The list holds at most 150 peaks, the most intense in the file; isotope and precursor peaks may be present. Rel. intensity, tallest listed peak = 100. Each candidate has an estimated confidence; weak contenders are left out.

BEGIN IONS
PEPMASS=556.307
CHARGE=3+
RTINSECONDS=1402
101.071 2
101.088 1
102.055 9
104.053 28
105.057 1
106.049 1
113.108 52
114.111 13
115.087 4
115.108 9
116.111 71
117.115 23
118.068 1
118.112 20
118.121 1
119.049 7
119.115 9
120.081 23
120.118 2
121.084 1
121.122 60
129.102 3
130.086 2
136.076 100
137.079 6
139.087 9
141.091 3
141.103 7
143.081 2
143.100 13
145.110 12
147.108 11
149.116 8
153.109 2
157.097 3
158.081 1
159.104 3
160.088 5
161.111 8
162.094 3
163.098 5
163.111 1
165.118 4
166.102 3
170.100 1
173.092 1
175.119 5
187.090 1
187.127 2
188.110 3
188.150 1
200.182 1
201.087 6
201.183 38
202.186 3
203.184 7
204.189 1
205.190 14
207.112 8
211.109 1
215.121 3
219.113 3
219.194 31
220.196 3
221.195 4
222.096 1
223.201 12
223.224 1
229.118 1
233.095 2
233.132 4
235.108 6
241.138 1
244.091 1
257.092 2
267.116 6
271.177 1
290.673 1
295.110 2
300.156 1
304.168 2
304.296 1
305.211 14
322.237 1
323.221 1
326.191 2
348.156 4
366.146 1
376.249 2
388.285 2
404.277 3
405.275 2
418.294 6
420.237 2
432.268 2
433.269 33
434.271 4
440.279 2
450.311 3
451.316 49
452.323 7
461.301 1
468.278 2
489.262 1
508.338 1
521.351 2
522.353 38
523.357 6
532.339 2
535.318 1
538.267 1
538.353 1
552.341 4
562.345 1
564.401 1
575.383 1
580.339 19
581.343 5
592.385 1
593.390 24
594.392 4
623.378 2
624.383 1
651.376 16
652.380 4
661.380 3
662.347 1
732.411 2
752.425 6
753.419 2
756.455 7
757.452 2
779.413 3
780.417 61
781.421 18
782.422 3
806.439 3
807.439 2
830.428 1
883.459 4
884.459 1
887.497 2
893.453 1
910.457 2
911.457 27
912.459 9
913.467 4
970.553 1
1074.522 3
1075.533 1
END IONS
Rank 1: [iTRAQ8plex]-QFAEMYAAK[iTRAQ8plex]
How sure: 99%
Matched intensity: 71% | Cleavages seen: 8 of 8 | Protein match: Eukaryotic translation elongation factor 2 (A0A3Q1G5K9) | Location: 227-235 | Organism: Acanthochromis polyacanthus | Precursor neutral mass: 1665.899 Da | Stretches of unproven order: none
Peak assignments: 451.316 = y1; 522.353 = y2; 593.390 = y3; 756.455 = y4; 887.497 = y5; 433.269 = b1; 580.339 = b2; 651.376 = b3; 780.417 = b4; 911.457 = b5; 1074.522 = b6; 575.383 = y3-18; 893.453 = b5-18; 405.275 = a1; 552.341 = a2; 623.378 = a3; 752.425 = a4; 883.459 = a5; 115.087 = int. AA-28; 143.081 = int. AA; 173.092 = int. AE-28; 201.087 = int. AE; 207.112 = int. YA-28; 219.113 = int. FA; 235.108 = int. YA; 267.116 = int. MY-28; 295.110 = int. MY; 348.156 = int. FAE; 366.146 = int. MYA; 101.071 = imm Q; 102.055 = imm E; 104.053 = imm M; 136.076 = imm Y; 305.211 = cleaved tag; 113.108 = reporter; 114.111 = reporter; 115.108 = reporter; 116.111 = reporter; 117.115 = reporter; 118.112 = reporter; 118.121 = reporter; 119.115 = reporter; 120.118 = reporter; 121.122 = reporter; 105.057 = imm M 13C; 137.079 = imm Y 13C; 434.271 = b1 13C; 452.323 = y1 13C; 523.357 = y2 13C; 581.343 = b2 13C; 594.392 = y3 13C; 624.383 = a3 13C; 652.380 = b3 13C; 757.452 = y4 13C; 781.421 = b4 13C; 782.422 = b4 13C2; 884.459 = a5 13C; 912.459 = b5 13C; 913.467 = b5 13C2; 1075.533 = b6 13C

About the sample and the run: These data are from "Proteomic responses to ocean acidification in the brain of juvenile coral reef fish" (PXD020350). Sample species: Acanthochromis polyacanthus. Protease used: trypsin. What were the spectra measured on? Q Exactive HF.